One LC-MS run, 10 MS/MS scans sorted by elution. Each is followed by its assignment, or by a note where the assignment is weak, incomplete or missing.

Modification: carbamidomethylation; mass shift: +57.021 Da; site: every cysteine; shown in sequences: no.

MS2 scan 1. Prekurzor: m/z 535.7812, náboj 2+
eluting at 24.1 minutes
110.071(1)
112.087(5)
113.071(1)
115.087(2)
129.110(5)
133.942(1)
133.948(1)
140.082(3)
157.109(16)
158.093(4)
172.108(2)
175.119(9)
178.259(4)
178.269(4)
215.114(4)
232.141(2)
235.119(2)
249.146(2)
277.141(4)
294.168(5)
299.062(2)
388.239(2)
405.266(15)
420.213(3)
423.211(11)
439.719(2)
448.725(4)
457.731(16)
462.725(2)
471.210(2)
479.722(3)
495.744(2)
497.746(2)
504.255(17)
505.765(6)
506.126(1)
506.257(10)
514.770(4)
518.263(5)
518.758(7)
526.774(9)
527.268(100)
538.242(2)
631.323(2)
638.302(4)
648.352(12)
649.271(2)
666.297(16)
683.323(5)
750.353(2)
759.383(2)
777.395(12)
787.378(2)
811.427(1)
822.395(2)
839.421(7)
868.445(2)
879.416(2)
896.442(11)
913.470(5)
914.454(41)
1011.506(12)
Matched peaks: immonium R-NH3 = 112.087 | y1-H2O = 157.109 | y1-NH3 = 158.093 | y1 = 175.119 | y2-NH3 = 215.114 | y2 = 232.141 | y3 = 388.239 | b5 = 518.263 | y5 = 648.352 | y6 = 811.427 | y7 = 868.445
Top candidate: SLGYPYRGR via the M+2 peak (fairly confident, 85%)
Modified residues: none | Bond coverage: 7 of 8 | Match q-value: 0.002 | Observed mass: 1069.548 Da (M+2 peak) | Stretches of unproven order: S1-L2

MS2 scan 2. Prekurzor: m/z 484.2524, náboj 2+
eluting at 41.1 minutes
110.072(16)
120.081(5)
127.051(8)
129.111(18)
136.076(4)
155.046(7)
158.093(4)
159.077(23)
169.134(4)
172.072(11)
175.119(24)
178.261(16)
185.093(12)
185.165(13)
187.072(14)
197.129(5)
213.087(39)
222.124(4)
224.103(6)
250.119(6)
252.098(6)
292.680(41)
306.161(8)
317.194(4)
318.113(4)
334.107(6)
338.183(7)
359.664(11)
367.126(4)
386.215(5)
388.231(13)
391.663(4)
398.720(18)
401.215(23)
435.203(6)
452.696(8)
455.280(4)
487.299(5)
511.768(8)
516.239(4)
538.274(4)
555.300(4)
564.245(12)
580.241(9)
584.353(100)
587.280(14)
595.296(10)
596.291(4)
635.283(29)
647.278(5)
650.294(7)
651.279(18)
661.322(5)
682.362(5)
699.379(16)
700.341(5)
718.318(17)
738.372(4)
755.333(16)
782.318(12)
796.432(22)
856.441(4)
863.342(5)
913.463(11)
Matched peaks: b2-NH3 = 155.046 | y1-NH3 = 158.093 | b2 = 172.072 | y1 = 175.119 | b3-NH3 = 252.098 | y6 2+ = 292.680 | y3 = 317.194 | b4-NH3 = 367.126 | y4 = 388.231 | y8 2+ = 398.720 | y5 = 487.299 | y6 = 584.353 | y7 = 699.379 | y8 = 796.432
Top candidate: GNPDPVAAAR (confident, 99%)
Modified residues: none | Precursor mass error: +2.0 ppm | Bond coverage: 7 of 9 | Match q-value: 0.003 | Observed mass: 966.490 Da | Stretches of unproven order: G1-N2

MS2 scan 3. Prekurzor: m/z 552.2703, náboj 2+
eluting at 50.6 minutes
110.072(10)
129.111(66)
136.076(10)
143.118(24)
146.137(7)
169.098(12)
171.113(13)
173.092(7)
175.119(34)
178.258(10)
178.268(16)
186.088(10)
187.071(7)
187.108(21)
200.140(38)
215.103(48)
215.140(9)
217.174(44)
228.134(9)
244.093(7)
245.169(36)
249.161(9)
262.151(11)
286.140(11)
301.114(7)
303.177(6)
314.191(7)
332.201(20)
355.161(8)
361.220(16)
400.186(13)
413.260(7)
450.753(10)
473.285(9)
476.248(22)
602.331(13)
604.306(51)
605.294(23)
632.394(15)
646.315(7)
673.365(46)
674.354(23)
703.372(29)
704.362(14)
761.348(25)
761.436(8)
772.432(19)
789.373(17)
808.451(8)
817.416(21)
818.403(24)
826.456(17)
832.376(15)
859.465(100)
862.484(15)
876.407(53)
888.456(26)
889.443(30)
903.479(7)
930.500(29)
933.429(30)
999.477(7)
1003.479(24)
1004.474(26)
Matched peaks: y1 = 175.119 | a2 = 187.108 | b2 = 215.103 | y2 = 262.151 | b3 = 286.140 | int DAN = 301.114 | y3 = 361.220 | b4 = 400.186 | y4 = 476.248 | y5 = 605.294 | y6 = 704.362 | y7 = 818.403 | y8 = 889.443 | y9 = 1004.474
Top candidate: VDANVQ(+0.98)DVSR (leaning, 65%) or VDAN(+0.98)VQDVSR (doubtful, 30%)
Observed mass: 1102.526 Da

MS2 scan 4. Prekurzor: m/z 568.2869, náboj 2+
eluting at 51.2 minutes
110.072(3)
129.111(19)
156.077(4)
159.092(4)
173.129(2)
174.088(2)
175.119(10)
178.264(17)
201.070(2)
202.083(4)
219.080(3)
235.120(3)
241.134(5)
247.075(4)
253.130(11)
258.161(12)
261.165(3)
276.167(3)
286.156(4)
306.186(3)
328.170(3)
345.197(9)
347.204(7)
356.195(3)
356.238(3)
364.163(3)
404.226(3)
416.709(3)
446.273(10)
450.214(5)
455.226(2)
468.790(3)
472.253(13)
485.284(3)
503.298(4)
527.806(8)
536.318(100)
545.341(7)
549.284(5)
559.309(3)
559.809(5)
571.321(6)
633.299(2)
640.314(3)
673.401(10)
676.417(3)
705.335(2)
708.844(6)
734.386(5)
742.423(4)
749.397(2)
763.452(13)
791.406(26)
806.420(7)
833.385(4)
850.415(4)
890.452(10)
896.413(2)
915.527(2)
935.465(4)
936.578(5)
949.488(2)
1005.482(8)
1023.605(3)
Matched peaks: immonium H = 110.072 | y1 = 156.077 | immonium W = 159.092 | y2-H2O = 235.120 | y2 = 253.130 | a2 = 258.161 | b2 = 286.156 | y3-NH3 = 364.163 | y6-NH3 = 705.335 | y7-NH3 = 833.385 | y7 = 850.415 | y8 = 949.488
Top candidate: WVQQNVQPH (leaning, 65%)
Observed mass: 1134.559 Da

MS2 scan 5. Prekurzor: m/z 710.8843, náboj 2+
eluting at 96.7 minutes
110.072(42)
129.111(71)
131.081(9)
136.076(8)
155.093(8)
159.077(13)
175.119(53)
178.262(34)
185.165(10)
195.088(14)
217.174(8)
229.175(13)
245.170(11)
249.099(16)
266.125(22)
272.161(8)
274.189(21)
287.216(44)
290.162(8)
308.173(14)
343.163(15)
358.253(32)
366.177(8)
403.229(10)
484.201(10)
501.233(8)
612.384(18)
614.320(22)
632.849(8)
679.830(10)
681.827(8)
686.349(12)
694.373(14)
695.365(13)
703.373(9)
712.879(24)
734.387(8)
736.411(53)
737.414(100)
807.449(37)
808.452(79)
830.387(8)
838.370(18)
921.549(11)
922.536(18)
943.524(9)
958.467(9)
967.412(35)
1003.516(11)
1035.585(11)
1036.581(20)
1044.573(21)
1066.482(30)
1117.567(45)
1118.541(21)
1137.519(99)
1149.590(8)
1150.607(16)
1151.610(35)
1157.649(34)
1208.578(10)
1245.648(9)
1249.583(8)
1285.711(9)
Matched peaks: immonium H = 110.072 | a2 = 131.081 | b2 = 159.077 | y1 = 175.119 | b3 = 272.161 | y2 = 274.189 | int LDN = 343.163 | int HVE = 366.177 | y3 = 403.229 | b5-NH3 = 484.201 | b5 = 501.233 | b6 = 614.320 | y6 = 736.411 | y7 = 807.449 | y10 = 1149.590 | y11-NH3 = 1245.648
Top candidate: SALDNIAPHVEVR (confident, 99%)
Modified residues: none | Precursor mass error: +4.9 ppm | Bond coverage: 8 of 12 | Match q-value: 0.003 | Observed mass: 1419.754 Da | Stretches of unproven order: S1-A2, D4-N5, P8-V10

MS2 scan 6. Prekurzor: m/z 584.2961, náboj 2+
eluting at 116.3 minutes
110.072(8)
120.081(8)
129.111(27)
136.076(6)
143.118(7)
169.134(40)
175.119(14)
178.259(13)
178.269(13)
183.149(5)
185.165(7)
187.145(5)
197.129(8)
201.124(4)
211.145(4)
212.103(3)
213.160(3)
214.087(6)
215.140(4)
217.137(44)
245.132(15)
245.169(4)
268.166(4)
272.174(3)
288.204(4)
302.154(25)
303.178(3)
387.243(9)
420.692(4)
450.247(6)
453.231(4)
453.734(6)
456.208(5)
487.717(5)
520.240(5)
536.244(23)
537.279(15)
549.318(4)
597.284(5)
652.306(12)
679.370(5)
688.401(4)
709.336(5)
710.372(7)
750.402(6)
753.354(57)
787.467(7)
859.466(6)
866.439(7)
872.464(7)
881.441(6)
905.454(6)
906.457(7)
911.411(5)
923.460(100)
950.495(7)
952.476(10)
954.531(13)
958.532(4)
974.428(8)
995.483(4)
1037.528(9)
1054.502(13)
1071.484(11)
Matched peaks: immonium F = 120.081 | y1 = 175.119 | int IT-CO = 187.145 | int IT-H2O = 197.129 | int IT = 215.140 | a2 = 217.137 | b2 = 245.132 | b3 = 302.154 | y3 = 303.178 | y4 = 450.247 | y9-H2O 2+ = 453.231 | y5 = 537.279 | y6 = 652.306 | y7 = 753.354 | y8 = 866.439 | y9-H2O = 905.454 | y9 = 923.460 | y10 = 1054.502
Top candidate: LMGITDSFGAR (confident, 99%)
Modified residues: none | Precursor mass error: +1.9 ppm | Bond coverage: 9 of 10 | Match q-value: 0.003 | Observed mass: 1166.578 Da | Stretches of unproven order: G9-A10

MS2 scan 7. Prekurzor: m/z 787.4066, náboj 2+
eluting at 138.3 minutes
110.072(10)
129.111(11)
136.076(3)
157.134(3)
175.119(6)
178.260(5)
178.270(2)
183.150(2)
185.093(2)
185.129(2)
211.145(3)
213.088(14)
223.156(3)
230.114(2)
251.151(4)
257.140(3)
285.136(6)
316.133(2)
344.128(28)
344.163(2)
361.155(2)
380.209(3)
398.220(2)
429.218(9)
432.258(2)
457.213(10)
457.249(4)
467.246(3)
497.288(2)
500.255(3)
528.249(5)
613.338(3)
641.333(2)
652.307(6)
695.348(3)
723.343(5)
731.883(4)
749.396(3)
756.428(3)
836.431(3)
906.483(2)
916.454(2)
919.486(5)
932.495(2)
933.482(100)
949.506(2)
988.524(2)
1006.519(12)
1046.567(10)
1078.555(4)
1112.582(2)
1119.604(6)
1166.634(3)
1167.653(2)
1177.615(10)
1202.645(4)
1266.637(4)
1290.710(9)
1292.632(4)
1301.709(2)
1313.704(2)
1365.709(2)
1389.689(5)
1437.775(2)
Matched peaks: immonium Y = 136.076 | a2 = 157.134 | y1 = 175.119 | int LP-CO = 183.150 | int PD-CO = 185.093 | b2 = 185.129 | int LP = 211.145 | int PD = 213.088 | int PDM = 344.128 | int PDML = 457.213 | y8 2+ = 467.246 | a5 = 500.255 | b5 = 528.249 | a6 = 613.338 | b6 = 641.333 | y5 = 652.307 | y12 2+ = 695.348 | y6 = 723.343 | y7 = 836.431 | y8-NH3 = 916.454 | y8 = 933.482 | y9 = 1046.567 | y10 = 1177.615 | y11 = 1292.632 | y12 = 1389.689
Top candidate: LAPDMLPLAGQYQ(+0.98)R (tentative, 55%) or LAPDMLPLAGQ(+0.98)YQR (tentative, 40%)
Observed mass: 1572.799 Da

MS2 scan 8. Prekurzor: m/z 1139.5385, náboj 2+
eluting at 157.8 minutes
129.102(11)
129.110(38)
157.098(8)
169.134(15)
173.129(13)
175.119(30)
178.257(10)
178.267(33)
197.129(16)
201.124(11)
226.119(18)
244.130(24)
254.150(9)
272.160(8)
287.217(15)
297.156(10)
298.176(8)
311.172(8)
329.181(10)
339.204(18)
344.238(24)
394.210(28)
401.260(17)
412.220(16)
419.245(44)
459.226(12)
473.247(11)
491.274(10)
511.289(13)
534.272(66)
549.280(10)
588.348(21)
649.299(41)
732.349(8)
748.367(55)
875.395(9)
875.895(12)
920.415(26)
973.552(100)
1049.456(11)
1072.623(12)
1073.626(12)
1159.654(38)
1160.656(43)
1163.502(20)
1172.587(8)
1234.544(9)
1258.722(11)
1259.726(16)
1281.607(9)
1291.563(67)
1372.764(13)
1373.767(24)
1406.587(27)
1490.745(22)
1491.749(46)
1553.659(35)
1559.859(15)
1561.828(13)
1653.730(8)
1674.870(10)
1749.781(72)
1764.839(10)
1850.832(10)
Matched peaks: a2 = 129.102 | b2 = 157.098 | int PV-CO = 169.134 | int SI-CO = 173.129 | y1 = 175.119 | int PV = 197.129 | int SI = 201.124 | b3-H2O = 226.119 | b3 = 244.130 | int SIA-H2O = 254.150 | int SIA = 272.160 | int TPV = 298.176 | b4-H2O = 339.204 | y3 = 419.245 | int PVFD = 459.226 | b6-H2O = 511.289 | y4 = 534.272 | y5 = 649.299 | y6 = 748.367 | y16 2+ = 875.395 | y16 2+ iso1 = 875.895 | y8 = 920.415 | y9 = 1049.456 | y10 = 1163.502 | y11 = 1234.544 | y12 = 1291.563 | y13 = 1406.587 | y14 = 1553.659 | y16 = 1749.781 | y17 = 1850.832
Top candidate: GVSIATPVFDGANEGDVN(+0.98)DMLR (confident, 99%)
Modified residues: deamidation on N18 | Precursor mass error: +1.8 ppm | Bond coverage: 16 of 21 | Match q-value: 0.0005 | Observed mass: 2277.062 Da | Stretches of unproven order: G1-V2, I4-A5, P7-V8, G15-D16, M20-L21

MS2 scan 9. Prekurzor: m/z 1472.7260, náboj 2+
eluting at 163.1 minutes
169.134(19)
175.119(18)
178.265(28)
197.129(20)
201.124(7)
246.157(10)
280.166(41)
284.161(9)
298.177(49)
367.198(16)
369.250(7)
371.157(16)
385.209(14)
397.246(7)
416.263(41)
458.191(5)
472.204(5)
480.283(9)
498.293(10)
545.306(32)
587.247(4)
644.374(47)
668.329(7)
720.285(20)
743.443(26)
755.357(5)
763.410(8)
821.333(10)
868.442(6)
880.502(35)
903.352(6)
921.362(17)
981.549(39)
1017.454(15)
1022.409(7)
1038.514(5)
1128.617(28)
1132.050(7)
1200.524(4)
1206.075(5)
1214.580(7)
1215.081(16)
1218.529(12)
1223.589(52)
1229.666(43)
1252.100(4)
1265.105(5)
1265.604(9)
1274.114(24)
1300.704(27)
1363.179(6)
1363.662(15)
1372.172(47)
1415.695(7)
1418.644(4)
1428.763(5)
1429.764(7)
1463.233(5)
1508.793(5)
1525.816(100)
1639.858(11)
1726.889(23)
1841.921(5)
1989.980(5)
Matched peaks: int PV-CO = 169.134 | y1 = 175.119 | int PV = 197.129 | b2 = 201.124 | y2 = 246.157 | b3-H2O = 280.166 | int SPV = 284.161 | b3 = 298.177 | a4 = 369.250 | int PSGE = 371.157 | int SPVT = 385.209 | b4 = 397.246 | y4 = 416.263 | int PSGES = 458.191 | b5-H2O = 480.283 | b5 = 498.293 | y5 = 545.306 | y6 = 644.374 | y7 = 743.443 | y14 2+ = 763.410 | b9 = 868.442 | y8 = 880.502 | y9 = 981.549 | y19 2+ = 1038.514 | y10 = 1128.617 | y23-H2O 2+ = 1214.580 | y23-NH3 2+ = 1215.081 | y23 2+ = 1223.589 | y11 = 1229.666 | y24-H2O 2+ = 1265.105 | y24-NH3 2+ = 1265.604 | y24 2+ = 1274.114 | y12 = 1300.704 | y26-H2O 2+ = 1363.179 | y26-NH3 2+ = 1363.662 | y26 2+ = 1372.172 | y27 2+ = 1415.695 | b14 = 1418.644 | y13 = 1428.763 | y13 iso1 = 1429.764 | precursor-H2O 2+ = 1463.233 | y14-NH3 = 1508.793 | y14 = 1525.816 | y15 = 1639.858 | y16 = 1726.889 | y17 = 1841.921
Top candidate: ISPVTPSGESFDSNPQATFTHVVEGLAR via the M+1 peak (confident, 99%)
Modified residues: none | Bond coverage: 22 of 27 | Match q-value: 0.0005 | Observed mass: 2943.437 Da (M+1 peak) | Stretches of unproven order: P6-E9, S10-F11, G25-L26

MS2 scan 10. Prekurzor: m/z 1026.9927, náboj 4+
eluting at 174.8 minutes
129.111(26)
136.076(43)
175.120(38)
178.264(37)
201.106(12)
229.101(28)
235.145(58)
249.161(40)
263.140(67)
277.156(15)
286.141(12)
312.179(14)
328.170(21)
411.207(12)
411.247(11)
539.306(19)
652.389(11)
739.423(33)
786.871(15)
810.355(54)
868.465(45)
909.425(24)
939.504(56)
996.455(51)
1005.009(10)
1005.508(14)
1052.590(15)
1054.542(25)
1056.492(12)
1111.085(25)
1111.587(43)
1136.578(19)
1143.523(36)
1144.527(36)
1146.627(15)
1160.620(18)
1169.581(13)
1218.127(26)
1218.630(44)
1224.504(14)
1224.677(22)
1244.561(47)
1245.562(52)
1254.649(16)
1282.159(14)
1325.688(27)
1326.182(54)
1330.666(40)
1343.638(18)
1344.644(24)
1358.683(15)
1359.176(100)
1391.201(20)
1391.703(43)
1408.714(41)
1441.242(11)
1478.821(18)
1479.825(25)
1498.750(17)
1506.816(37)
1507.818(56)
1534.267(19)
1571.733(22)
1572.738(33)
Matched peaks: immonium Y = 136.076 | y1 = 175.120 | a2 = 249.161 | b2 = 277.156 | int VAD = 286.141 | y2 = 312.179 | y3 = 411.247 | y4 = 539.306 | y5 = 652.389 | y6 = 739.423 | y7 = 868.465 | y8 = 939.504 | y18 2+ = 1005.009 | y18 2+ iso1 = 1005.508 | y9 = 1052.590 | y19 2+ = 1054.542 | y20 2+ = 1111.085 | y20 2+ iso1 = 1111.587 | y21 2+ = 1160.620 | y22 2+ = 1218.127 | y22 2+ iso1 = 1218.630 | b11 = 1224.504 | y11 = 1254.649 | y23 2+ = 1282.159 | y24 2+ = 1325.688 | y24 2+ iso1 = 1326.182 | y25 2+ = 1391.201 | y25 2+ iso1 = 1391.703
Top candidate: YIGSN(+0.98)GWCVADVMSQDVIVARPDSEVSDIAESLQVHR via the M+1 peak (fairly confident, 90%)
Modified residues: deamidation on N5 | Bond coverage: 20 of 36 | Observed mass: 4103.942 Da (M+1 peak) | Stretches of unproven order: Y1-I2, G3-D11, A20-V26, S27-D28

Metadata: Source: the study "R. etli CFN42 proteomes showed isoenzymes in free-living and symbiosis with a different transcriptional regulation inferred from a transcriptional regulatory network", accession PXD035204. Sample organism: Rhizobium etli CFN 42. For digestion, trypsin was used. MS instrument: LTQ | fragmentation: HCD.